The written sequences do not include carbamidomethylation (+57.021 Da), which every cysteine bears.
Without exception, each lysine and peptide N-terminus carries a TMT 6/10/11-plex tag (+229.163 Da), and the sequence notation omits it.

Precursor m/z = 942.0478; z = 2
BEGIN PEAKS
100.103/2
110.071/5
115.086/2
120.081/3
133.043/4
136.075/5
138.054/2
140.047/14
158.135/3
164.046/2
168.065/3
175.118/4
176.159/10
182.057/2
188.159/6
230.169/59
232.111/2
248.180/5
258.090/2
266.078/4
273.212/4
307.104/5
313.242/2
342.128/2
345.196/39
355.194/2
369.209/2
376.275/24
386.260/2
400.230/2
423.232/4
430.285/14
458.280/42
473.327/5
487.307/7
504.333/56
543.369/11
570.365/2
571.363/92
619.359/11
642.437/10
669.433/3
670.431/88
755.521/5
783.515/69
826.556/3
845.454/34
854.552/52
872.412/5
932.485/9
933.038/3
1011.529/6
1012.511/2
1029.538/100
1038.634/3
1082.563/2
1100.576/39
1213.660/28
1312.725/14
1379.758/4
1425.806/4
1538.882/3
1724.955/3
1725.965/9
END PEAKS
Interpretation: DLLVLAPSPEDQK (0.99)
Formula: C79[13C]8H145N17[15N]2O26; Theoretical neutral mass: 1882.0817 Da
Ion assignments: 376.275 y1; 504.333 y2; 619.359 y3; 845.454 y5; 932.485 y6; 1029.538 y7; 1100.576 y8; 1213.660 y9; 1312.725 y10; 1425.806 y11; 1538.882 y12; 345.196 b1; 458.280 b2; 571.363 b3; 670.431 b4; 783.515 b5; 854.552 b6; 1038.634 b8; 1379.758 b11; 487.307 y2-NH3; 1011.529 y7-H2O; 1012.511 y7-NH3; 1082.563 y8-H2O; 430.285 a2; 543.369 a3; 642.437 a4; 755.521 a5; 826.556 a6; 933.038 prec-H2O++; 342.128 internal-PED; 369.209 internal-LAPS; 230.169 intact tag

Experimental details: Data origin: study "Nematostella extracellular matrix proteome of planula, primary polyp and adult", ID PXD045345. Sample source (organism): Nematostella vectensis. Experimental condition: material: decellularized mesoglea (extracellular matrix). Digested with trypsin. Which instrument? Q Exactive.